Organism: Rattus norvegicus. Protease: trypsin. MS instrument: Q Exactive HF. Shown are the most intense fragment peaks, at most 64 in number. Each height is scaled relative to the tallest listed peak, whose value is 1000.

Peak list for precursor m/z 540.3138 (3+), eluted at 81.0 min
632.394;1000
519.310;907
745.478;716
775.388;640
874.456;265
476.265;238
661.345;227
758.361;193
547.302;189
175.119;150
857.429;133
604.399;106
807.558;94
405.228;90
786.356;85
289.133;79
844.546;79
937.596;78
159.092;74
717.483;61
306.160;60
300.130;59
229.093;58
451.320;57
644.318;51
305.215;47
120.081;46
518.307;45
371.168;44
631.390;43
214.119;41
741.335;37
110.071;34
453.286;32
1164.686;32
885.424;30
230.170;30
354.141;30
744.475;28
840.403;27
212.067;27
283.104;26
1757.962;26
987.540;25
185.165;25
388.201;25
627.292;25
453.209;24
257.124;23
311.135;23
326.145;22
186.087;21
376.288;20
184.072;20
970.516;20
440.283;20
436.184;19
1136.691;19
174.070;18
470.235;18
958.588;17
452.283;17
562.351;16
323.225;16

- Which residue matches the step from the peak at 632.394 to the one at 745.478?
  A gap of 113.084 fits leucine or isoleucine (L/I), residue mass 113.084.

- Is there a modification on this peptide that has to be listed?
  Yes. To report: a TMTpro tag on the N-terminus.

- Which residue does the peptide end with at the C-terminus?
  R = arginine.

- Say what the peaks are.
  y1 +R 175.119; y2 +M 306.160; y3 +V 405.228; y4 +A 476.265; y5 +A 547.302; y6 +N 661.345; y7 +N 775.388; y7^2 388.201; y8 +V 874.456; y9 +L 987.540; b2 +[+304.2071]-VD 519.310; b3 +I 632.394; b4 +L 745.478; b5 +V 844.546; b6 +N 958.588; y2-NH3 289.133; y6-NH3 644.318; y7-NH3 758.361; y8-NH3 857.429; y9-NH3 970.516; a1 376.288; a3 604.399; a4 717.483; internal NA 186.087; internal VN 214.119; internal NN 229.093; internal NAA 257.124; internal NNA 300.130; internal NNAA 371.168; internal ILVN 440.283; tag ion 305.215

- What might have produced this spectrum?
  1. [+304.2071]-VDILVNNAAVMR	high

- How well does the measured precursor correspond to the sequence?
  Error in ppm: -0.1 (calculated m/z 540.3138).